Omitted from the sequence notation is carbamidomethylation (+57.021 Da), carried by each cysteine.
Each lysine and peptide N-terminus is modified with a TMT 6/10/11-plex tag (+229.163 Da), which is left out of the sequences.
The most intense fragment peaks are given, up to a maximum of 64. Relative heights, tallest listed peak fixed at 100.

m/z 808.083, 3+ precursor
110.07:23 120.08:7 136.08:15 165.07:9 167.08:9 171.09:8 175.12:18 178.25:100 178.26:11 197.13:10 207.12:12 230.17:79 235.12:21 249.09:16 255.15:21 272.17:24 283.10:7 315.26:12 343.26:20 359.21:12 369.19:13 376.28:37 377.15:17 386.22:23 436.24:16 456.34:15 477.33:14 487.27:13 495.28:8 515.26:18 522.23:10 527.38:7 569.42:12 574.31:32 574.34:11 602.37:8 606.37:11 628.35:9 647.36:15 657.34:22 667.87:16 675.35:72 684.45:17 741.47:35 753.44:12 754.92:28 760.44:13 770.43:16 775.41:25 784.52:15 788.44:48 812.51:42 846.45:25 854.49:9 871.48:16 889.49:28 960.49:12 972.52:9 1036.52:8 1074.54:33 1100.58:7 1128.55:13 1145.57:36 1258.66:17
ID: EGASTITM(+15.99)QLANNAFIENPR
ID confidence: almost certain
Lower-ranked matches: none found
Intensity explained: 55%
Bonds covered: 18 of 19
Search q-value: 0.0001
Protein match: Penicillin-binding protein 1A (Dhaf_0235, B8G0N4)
Residues: 135-154
Organism: Desulfitobacterium hafniense
Measured neutral mass: 2421.227 Da
Labelled peaks: {"175.12": "y1", "272.17": "y2", "386.22": "y3", "515.26": "y4", "628.35": "y5", "775.41": "y6", "846.45": "y7", "960.49": "y8", "1074.54": "y9", "1145.57": "y10", "1258.66": "y11", "359.21": "b1", "487.27": "b3", "574.31": "b4", "675.35": "b5", "788.44": "b6", "889.49": "b7", "1036.52": "b8", "255.15": "y2-NH3", "369.19": "y3-NH3", "1128.55": "y10-NH3", "657.34": "b5-H2O", "770.43": "b6-H2O", "871.48": "b7-H2O", "972.52": "b8-CH4SO", "1100.58": "b9-CH4SO", "647.36": "a5", "760.44": "a6", "249.09": "internal-TM(+15.99)", "377.15": "internal-TM(+15.99)Q", "120.08": "F immonium", "230.17": "intact tag"}

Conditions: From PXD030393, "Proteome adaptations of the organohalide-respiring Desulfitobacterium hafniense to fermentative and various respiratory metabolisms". Origin (species): Desulfitobacterium hafniense DCB-2. Proteolytic enzyme: trypsin. Note that the data were acquired on Orbitrap Fusion Lumos with HCD fragmentation.